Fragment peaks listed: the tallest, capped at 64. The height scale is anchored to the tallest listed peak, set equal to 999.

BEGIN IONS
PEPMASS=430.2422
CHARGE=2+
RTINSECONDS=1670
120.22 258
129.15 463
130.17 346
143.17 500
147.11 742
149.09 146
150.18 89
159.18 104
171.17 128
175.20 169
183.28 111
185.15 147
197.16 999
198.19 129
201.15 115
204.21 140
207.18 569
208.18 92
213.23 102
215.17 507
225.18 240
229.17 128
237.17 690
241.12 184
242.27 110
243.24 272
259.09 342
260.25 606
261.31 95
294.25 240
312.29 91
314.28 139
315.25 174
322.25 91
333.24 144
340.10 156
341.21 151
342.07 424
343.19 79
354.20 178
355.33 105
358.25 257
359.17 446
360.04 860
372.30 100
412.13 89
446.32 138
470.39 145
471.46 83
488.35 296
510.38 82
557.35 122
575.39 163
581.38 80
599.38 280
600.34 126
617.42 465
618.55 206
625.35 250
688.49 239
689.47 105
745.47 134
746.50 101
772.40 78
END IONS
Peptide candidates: {"ELEEVLK": "tentative, 50%", "ELEEVIK": "tentative, 50%"}
The I/L forms fit the peaks equally well.
Measured neutral mass: 858.470 Da
Fragment assignments (best match): 147.11 (y1) | 260.25 (y2) | 359.17 (y3) | 488.35 (y4) | 617.42 (y5) | 372.30 (b3) | 129.15 (y1-18) | 599.38 (y5-18) | 225.18 (b2-18) | 354.20 (b3-18) | 215.17 (a2) | 243.24 (b2 or y2-17) | 618.55 (y5+i)

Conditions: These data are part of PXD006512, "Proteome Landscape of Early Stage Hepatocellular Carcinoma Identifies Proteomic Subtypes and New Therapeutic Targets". The sample was prepared from Homo sapiens. Peptides were produced with trypsin as the protease. The instrument was Orbitrap Fusion, and the fragmentation method was HCD. Fragment tolerance: 0.5 m/z.